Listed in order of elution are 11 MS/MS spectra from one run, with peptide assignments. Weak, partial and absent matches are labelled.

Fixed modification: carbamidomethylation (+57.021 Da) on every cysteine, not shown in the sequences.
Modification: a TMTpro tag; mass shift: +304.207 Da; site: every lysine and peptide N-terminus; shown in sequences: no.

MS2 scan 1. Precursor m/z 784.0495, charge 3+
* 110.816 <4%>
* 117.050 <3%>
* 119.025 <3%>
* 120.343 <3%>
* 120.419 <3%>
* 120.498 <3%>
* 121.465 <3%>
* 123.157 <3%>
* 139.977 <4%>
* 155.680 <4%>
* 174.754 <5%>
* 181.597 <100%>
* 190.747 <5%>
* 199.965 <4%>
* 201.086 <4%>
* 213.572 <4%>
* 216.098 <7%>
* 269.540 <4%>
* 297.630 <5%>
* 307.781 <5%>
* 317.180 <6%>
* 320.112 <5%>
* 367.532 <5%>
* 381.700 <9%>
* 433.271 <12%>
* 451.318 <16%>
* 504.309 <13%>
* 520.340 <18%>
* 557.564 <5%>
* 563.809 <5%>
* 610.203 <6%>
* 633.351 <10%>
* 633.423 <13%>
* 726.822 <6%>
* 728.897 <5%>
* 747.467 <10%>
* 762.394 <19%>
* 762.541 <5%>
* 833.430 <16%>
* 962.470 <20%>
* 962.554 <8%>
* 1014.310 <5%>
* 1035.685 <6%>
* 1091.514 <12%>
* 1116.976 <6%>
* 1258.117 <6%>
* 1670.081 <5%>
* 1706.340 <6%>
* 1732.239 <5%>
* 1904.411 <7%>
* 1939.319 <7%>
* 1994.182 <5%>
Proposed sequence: QAEEAEEQANTNLS[+79.9663]K
Conf.: 99%
Runners-up: nothing close
Labelled peaks:
* 433.271 = b1
* 451.318 = y1
* 504.309 = b2
* 520.340 = y2-H3PO4
* 633.351 = b3
* 633.423 = y3-H3PO4
* 747.467 = y4-H3PO4
* 762.394 = b4
* 833.430 = b5
* 962.470 = b6
* 962.554 = y6-H3PO4
* 1091.514 = b7

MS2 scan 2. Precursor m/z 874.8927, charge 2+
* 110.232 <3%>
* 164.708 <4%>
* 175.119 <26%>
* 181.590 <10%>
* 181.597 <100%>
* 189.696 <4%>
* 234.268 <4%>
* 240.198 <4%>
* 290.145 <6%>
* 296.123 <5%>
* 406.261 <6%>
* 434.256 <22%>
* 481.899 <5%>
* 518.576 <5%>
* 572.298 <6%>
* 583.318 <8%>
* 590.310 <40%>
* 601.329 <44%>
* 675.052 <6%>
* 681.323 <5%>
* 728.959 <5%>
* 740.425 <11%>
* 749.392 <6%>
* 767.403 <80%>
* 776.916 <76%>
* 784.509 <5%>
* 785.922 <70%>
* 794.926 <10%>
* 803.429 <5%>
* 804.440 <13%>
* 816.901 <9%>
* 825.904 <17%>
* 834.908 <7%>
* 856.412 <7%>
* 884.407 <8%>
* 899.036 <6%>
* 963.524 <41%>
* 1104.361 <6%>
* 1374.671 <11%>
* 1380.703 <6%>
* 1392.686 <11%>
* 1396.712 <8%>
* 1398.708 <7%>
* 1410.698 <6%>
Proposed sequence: ESS[+79.9663]PVPS[+79.9663]PTLDR
Conf.: 80%
Runners-up: ES[+79.9663]SPVPS[+79.9663]PTLDR (20%)
Labelled peaks (best match):
* 175.119 = y1
* 290.145 = y2
* 406.261 = a1
* 434.256 = b1
* 583.318 = y5-H2O
* 590.310 = b3-H3PO4
* 601.329 = y5
* 767.403 = y7-H3PO4
* 825.904 = p-H3PO4^2
* 856.412 = a5
* 884.407 = b5
* 963.524 = y9-H3PO4

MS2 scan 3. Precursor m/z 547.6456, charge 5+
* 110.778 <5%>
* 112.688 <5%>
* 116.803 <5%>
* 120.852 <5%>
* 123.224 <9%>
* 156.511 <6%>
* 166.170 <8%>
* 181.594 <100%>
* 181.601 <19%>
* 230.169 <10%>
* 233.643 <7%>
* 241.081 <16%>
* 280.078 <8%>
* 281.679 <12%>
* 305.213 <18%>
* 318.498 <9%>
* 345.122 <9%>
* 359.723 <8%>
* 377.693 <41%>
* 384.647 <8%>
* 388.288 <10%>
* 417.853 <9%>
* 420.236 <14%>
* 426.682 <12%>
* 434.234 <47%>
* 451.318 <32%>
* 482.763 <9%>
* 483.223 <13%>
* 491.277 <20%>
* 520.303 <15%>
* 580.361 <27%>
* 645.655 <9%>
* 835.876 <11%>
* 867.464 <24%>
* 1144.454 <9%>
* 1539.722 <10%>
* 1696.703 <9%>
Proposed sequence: EGGHS[+79.9663]LPMSQEDDEEEEK
Conf.: 90%
Runners-up: nothing close
Labelled peaks:
* 281.679 = y2-H2O^2
* 305.213 = cleaved tag
* 377.693 = b5-H3PO4^2
* 426.682 = b5^2
* 434.234 = b6-H3PO4^2
* 451.318 = y1
* 482.763 = b7-H3PO4^2
* 483.223 = b6^2
* 491.277 = b2
* 520.303 = a3
* 580.361 = y2
* 867.464 = b6-H3PO4

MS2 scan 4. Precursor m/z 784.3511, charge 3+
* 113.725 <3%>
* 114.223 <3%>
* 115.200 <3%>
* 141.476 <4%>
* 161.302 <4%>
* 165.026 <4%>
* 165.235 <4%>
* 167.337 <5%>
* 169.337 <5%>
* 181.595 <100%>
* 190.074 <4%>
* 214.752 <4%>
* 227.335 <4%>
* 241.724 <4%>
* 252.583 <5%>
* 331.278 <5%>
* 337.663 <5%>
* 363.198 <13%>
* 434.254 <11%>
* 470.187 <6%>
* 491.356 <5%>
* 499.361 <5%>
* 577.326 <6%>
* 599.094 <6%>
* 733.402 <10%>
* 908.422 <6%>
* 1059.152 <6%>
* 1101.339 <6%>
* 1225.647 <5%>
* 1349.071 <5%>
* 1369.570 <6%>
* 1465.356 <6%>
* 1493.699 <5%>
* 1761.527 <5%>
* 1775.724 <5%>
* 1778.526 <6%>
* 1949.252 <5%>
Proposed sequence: ELGESEGLS[+79.9663]DDEETISTR
Conf.: 35%
Runners-up: ELGES[+79.9663]EGLSDDEETISTR (20%); anything else (45%)
Labelled peaks (best match):
* 363.198 = y3
* 434.254 = b1
* 577.326 = y5
* 733.402 = b4

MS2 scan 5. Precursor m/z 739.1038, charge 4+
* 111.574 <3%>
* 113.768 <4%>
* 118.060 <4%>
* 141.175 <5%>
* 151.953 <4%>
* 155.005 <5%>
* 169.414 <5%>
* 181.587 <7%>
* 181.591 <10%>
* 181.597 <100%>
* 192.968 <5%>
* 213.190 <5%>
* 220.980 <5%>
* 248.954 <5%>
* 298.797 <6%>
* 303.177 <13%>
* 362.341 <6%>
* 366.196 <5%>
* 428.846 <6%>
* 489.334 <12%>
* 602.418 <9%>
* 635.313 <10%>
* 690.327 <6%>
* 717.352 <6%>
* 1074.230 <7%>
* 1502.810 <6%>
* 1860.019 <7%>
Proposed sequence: ALIQTCLNSPDS[+79.9663]PPRSDPTTDQR
Conf.: 30%
Runners-up: ALIQTCLNS[+79.9663]PDSPPRSDPTTDQR (25%); ALIQT[+79.9663]CLNSPDSPPRSDPTTDQR (5%); anything else (40%)
Labelled peaks (best match):
* 303.177 = y2
* 489.334 = b2
* 602.418 = b3
* 635.313 = y11^2
* 717.352 = y6

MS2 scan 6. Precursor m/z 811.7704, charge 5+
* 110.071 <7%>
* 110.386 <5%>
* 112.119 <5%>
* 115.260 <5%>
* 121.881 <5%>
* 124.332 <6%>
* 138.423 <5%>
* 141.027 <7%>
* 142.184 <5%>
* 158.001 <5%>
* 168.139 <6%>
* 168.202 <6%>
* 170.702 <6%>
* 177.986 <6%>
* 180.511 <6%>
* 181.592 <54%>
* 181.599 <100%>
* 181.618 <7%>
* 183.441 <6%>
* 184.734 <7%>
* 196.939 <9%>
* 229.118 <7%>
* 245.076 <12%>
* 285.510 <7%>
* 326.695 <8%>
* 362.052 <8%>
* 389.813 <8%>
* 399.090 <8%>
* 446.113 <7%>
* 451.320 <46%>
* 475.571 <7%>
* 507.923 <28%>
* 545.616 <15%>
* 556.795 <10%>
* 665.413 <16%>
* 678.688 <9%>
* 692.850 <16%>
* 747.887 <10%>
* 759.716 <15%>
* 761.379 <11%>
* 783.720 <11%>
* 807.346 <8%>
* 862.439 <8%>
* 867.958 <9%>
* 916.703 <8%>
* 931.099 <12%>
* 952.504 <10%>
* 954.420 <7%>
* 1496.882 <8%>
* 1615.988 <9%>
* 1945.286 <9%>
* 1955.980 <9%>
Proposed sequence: CGSGPVHISGQHLVAVEEDAES[+79.9663]EDEDEEDVK
Conf.: 90%
Runners-up: nothing close
Labelled peaks:
* 110.071 = H immonium
* 451.320 = y1
* 507.923 = b12^3
* 545.616 = b13^3
* 556.795 = b8^2
* 665.413 = y3
* 692.850 = b11^2
* 759.716 = b19^3
* 761.379 = b12^2
* 862.439 = b6
* 952.504 = b16^2

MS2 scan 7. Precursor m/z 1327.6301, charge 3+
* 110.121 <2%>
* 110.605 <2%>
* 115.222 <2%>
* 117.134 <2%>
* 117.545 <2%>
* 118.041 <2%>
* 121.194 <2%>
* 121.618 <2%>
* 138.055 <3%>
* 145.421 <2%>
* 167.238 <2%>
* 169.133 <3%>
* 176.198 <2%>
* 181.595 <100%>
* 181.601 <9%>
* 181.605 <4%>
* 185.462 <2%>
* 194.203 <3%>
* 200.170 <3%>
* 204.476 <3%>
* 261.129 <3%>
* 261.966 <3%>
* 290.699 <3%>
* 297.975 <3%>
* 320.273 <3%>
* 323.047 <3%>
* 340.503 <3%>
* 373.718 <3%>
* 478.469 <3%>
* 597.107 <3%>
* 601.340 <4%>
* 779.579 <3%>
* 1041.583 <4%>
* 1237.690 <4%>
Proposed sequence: RGNNSAVGS[+79.9663]NADLTIEEDEEEEPVALQQAQQVR
Conf.: 25%
Runners-up: RGNNSAVGSNADLT[+79.9663]IEEDEEEEPVALQQAQQVR (20%); RGNNS[+79.9663]AVGSNADLTIEEDEEEEPVALQQAQQVR (15%); anything else (40%)
Labelled peaks (best match):
* 373.718 = b4^2
* 601.340 = y5
* 1041.583 = y9
* 1237.690 = y11

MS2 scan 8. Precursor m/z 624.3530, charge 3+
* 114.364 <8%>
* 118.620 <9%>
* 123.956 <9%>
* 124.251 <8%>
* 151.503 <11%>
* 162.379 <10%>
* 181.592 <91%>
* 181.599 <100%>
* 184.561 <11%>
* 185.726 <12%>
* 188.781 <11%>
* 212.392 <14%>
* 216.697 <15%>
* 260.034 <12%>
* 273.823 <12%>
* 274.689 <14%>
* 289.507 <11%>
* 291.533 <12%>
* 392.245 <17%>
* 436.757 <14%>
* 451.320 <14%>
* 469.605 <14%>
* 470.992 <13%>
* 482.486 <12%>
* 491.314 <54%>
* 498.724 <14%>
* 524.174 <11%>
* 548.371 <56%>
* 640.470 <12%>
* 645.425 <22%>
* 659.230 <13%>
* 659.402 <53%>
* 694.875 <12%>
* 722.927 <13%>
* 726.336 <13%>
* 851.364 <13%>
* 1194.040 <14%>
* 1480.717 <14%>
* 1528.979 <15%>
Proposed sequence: SVPAVTSLS[+79.9663]PPK
Conf.: 80%
Runners-up: SVPAVTS[+79.9663]LSPPK (10%); SVPAVT[+79.9663]SLSPPK (5%)
Labelled peaks (best match):
* 274.689 = y2^2
* 392.245 = b1
* 451.320 = y1
* 491.314 = b2
* 548.371 = y2
* 645.425 = y3
* 659.402 = b4

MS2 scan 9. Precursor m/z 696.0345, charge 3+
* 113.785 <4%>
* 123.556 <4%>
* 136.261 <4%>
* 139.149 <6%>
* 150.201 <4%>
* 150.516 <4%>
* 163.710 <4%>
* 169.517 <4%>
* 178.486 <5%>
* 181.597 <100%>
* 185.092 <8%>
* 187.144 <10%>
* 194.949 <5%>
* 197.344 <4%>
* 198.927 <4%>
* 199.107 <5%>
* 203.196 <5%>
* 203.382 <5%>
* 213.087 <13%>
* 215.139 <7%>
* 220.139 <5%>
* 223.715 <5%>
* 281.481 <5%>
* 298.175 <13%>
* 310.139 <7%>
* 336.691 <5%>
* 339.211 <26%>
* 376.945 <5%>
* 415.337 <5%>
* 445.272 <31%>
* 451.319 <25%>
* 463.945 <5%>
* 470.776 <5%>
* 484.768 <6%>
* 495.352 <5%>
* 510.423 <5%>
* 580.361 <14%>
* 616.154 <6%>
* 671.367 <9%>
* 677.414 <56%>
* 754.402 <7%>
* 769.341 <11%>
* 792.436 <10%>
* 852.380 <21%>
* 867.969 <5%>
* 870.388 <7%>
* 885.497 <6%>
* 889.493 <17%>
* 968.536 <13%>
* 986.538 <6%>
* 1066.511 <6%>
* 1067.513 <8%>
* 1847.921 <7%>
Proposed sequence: S[+79.9663]APETLTLPDPEK
Conf.: 99%
Runners-up: nothing close
Labelled peaks:
* 185.092 = PD-CO internal
* 187.144 = TL-CO internal
* 213.087 = PD internal
* 215.139 = TL internal
* 310.139 = PDP internal
* 339.211 = y3^2
* 445.272 = b2-H3PO4
* 451.319 = y1
* 580.361 = y2
* 671.367 = b4-H3PO4
* 677.414 = y3
* 769.341 = b4
* 792.436 = y4
* 852.380 = b5-H2O
* 870.388 = b5
* 885.497 = b6-H3PO4
* 889.493 = y5
* 986.538 = b7-H3PO4
* 1066.511 = b7-H2O
* 1067.513 = b7-H2O M+1

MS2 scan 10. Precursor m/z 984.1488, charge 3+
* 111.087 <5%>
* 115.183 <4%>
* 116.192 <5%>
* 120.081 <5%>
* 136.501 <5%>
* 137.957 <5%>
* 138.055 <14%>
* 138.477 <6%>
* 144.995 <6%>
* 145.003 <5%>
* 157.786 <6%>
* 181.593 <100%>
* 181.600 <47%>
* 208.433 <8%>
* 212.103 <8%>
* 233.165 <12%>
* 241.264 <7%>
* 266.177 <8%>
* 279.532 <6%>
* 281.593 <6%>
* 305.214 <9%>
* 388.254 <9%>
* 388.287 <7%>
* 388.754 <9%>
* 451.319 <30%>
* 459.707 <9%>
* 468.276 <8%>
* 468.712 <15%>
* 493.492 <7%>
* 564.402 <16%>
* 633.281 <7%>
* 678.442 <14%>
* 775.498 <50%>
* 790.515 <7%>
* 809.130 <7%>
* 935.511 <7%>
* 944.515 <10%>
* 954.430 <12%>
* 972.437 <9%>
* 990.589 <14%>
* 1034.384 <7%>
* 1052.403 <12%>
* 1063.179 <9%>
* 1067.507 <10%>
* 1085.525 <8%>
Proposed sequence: YSS[+79.9663]CSTIFLDDSTVSQPNLK
Conf.: 30%
Runners-up: YS[+79.9663]SCSTIFLDDSTVSQPNLK (30%); YSSCS[+79.9663]TIFLDDSTVSQPNLK (20%); YSSCST[+79.9663]IFLDDSTVSQPNLK (5%)
Labelled peaks (best match):
* 120.081 = F immonium
* 305.214 = cleaved tag
* 388.254 = y4^2
* 451.319 = y1
* 468.276 = b1
* 564.402 = y2
* 678.442 = y3
* 775.498 = y4
* 972.437 = b6-H3PO4
* 990.589 = y6
* 1052.403 = b6-H2O
* 1085.525 = b7-H3PO4

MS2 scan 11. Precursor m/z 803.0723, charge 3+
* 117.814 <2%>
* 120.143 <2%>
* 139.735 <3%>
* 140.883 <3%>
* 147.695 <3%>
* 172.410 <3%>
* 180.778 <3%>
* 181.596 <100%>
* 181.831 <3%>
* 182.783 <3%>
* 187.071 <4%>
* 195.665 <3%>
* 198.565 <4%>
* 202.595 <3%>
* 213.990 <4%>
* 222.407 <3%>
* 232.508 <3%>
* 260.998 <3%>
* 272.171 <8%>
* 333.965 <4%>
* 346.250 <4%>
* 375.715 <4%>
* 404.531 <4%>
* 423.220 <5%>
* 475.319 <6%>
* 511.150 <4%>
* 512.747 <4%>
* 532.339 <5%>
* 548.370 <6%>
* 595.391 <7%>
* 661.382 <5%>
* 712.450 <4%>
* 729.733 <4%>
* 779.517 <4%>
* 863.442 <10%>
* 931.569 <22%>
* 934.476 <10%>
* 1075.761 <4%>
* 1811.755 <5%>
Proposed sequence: GLGESDALDSEPAVS[+79.9663]PLLPR
Conf.: 90%
Runners-up: nothing close
Labelled peaks:
* 272.171 = y2
* 475.319 = b2
* 532.339 = b3
* 595.391 = y5
* 661.382 = b4
* 863.442 = b6
* 931.569 = y9-H3PO4
* 934.476 = b7

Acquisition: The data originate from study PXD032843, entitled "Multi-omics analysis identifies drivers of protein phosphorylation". Sample origin: Mus musculus. Recorded for this sample: strain: Collaborative Cross strains (mixed in multiplex); material: heart; treatment: fasted 6 hours; extract: Fe-NTA phosphopeptide enrichment; multiplexed samples: male and female mice of 58 Collaborative Cross strains plus pooled reference. Digestion: trypsin. Acquired with HCD fragmentation.